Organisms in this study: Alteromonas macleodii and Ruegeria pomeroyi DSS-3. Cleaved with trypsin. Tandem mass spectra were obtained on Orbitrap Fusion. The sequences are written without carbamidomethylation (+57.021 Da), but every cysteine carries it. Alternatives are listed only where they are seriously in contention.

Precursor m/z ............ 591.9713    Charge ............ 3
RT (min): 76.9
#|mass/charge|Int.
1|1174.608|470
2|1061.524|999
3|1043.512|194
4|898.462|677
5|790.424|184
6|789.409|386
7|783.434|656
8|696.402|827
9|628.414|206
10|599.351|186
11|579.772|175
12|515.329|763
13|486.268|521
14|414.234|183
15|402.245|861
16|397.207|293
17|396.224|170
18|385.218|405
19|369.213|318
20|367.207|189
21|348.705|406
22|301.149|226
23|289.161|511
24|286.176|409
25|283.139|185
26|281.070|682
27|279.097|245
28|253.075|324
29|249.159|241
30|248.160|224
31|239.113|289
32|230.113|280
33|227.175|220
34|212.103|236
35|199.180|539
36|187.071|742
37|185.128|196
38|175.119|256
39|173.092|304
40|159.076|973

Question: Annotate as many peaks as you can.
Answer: 248.160 y2+ +TK | 385.218 y3+ +H | 486.268 y4+ +T | 599.351 y5+ +I | 696.402 y6+ +P | 348.705 y6++ | 783.434 y7+ +S | 898.462 y8+ +D | 1061.524 y9+ +Y | 1174.608 y10+ +I | 187.071 b2+ +GE | 367.207 y3-H2O+ | 1043.512 y9-H2O+ | 159.076 a2+ | 173.092 int. TA | 185.128 int. AI | 199.180 int. II-CO | 212.103 int. QT-H2O | 227.175 int. II | 230.113 int. QT | 239.113 int. TH | 279.097 int. YD | 283.139 int. QTA-H2O | 286.176 int. TAI | 301.149 int. QTA | 414.234 int. QTAI

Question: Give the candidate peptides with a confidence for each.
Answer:
#1 GEQTAIIYDSPITHTK 0.99

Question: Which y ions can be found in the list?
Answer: y2, y3, y4, y5, y6, y7, y8, y9 and y10.

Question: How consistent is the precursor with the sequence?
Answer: With a calculated m/z of 591.9721, the error comes to -1.4 ppm.